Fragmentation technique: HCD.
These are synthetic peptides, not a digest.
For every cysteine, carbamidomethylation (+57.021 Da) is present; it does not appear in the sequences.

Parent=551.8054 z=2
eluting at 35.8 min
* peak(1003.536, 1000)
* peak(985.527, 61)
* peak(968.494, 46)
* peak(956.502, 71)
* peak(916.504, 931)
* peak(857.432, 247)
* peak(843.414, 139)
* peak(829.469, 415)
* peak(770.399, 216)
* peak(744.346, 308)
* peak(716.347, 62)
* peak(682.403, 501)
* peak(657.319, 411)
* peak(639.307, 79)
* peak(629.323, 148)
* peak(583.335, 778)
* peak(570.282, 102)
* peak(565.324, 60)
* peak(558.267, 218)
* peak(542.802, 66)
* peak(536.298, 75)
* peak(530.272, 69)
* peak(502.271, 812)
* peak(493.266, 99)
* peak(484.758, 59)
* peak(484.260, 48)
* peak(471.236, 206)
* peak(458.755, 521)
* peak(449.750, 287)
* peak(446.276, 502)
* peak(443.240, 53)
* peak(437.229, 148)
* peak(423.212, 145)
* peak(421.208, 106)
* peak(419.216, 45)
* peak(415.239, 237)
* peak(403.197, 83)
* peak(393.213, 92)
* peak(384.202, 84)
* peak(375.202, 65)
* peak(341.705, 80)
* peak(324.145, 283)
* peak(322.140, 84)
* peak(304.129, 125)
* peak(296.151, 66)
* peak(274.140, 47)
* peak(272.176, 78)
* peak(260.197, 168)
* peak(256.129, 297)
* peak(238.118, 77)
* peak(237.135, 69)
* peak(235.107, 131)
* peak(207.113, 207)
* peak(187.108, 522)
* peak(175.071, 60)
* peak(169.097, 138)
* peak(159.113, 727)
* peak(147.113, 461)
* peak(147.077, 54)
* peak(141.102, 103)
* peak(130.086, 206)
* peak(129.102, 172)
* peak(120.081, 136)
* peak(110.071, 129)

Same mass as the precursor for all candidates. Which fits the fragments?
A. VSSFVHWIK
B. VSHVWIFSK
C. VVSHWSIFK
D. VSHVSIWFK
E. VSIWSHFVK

VSSFVHWIK, option A. The counts of b and y ions that match are 17 for A, 7 for B, 4 for C, 7 for D and 8 for E.

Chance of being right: 99%
Explained peaks: y1 at 147.113; y2 at 260.197; y3 at 446.276; y4 at 583.335; y5 at 682.403; y5^2+ at 341.705; y6 at 829.469; y6^2+ at 415.239; y7 at 916.504; y7^2+ at 458.755; y8 at 1003.536; y8^2+ at 502.271; b2 at 187.108; b3 at 274.140; b4 at 421.208; b7 at 843.414; b8 at 956.502; y1-18 at 129.102; y1-17 at 130.086; y4-18 at 565.324; y7-18^2+ at 449.750; y8-18 at 985.527; y8-18^2+ at 493.266; b2-18 at 169.097; b3-18 at 256.129; b4-18 at 403.197; a2 at 159.113; a4 at 393.213; parent-18^2+ at 542.802; int. SS-28 at 147.077; int. SS at 175.071; int. SF-28 at 207.113; int. SF at 235.107; int. VH at 237.135; int. HW-28 at 296.151; int. SSF-18 at 304.129; int. SSF at 322.140; int. HW at 324.145; int. FVH at 384.202; int. VHW at 423.212; int. HWI at 437.229; int. SFVH at 471.236; int. VHWI at 536.298; int. FVHW at 570.282; imm H at 110.071; imm F at 120.081